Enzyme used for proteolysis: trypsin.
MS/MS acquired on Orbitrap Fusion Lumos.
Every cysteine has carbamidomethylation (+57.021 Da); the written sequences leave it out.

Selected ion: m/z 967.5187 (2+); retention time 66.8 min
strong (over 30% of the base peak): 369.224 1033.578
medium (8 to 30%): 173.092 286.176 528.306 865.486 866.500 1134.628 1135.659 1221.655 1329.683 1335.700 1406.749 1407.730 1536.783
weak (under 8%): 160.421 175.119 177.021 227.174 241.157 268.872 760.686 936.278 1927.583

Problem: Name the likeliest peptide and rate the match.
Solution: TALLEANSTPAPAGATVPPR - 0.99

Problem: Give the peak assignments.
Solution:
mz,ion
175.119,y1
369.224,y3
865.486,y9
1033.578,y11
1134.628,y12
1221.655,y13
1335.700,y14
1406.749,y15
173.092,b2
286.176,b3
528.306,b5
227.174,internal-LL

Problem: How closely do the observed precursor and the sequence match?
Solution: The error is -2.1 ppm, given a calculated m/z of 967.5207.